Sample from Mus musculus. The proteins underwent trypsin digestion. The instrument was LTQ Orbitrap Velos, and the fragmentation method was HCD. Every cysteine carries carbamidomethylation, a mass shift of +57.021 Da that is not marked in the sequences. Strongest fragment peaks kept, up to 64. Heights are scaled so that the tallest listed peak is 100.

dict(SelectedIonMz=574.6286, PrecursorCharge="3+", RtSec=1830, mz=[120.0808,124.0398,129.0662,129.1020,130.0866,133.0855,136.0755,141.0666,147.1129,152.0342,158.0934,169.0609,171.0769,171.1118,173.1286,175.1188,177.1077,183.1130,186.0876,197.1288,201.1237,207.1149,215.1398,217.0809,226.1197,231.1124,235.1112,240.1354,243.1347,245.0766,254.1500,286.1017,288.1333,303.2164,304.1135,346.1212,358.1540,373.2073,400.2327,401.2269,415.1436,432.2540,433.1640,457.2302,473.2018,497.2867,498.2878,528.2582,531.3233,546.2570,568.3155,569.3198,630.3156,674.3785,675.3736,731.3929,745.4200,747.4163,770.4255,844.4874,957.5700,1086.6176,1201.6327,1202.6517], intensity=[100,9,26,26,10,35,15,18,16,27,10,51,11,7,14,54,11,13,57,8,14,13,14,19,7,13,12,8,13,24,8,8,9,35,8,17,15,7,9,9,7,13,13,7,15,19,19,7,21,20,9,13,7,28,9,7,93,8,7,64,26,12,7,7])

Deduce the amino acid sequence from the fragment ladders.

At charge 3+, a precursor m/z of 574.6286 gives a neutral mass of 1720.864 Da.

For the y series, read from the C-terminus and start from water plus a proton (19.018):
y1 175.1188: +156.1010 = R
y2 303.2164: +128.0976 = K
y3 432.2540: +129.0376 = E
y4 531.3233: +99.0693 = V
y5 674.3785: +143.0552 = E(+14.02)
y6 745.4200: +71.0415 = A
y7 844.4874: +99.0674 = V
y8 957.5700: +113.0826 = L/I
y9 1086.6176: +129.0476 = E
y10 1201.6327: +115.0151 = D
Delta mass, final y ion to intact peptide (MH+): 520.24 = a gap, not read here

From these steps alone: [520.24 Da]DELVAE[+14.0157]VEKR. Leu and Ile weigh the same, so both are written L.

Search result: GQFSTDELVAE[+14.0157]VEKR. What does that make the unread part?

GQFST accounts for the 520.24 gap (calc. 520.228).
The peptide's calculated mass is 1720.863 Da.

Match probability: 90%
Peak labels:
mz,ion
120.0808,imm F
158.0934,a2+
169.0609,b2-NH3+
171.1118,internal VA
175.1188,y1+
186.0876,b2+
215.1398,internal EL-CO
217.0809,internal TD
243.1347,internal EL
245.0766,internal DE
286.1017,internal STD-H2O
303.2164,y2+
304.1135,internal STD
346.1212,internal TDE
373.2073,y6++
432.2540,y3+
457.2302,internal DELV
531.3233,y4+
674.3785,y5+
745.4200,y6+
844.4874,y7+
957.5700,y8+
1086.6176,y9+
1201.6327,y10+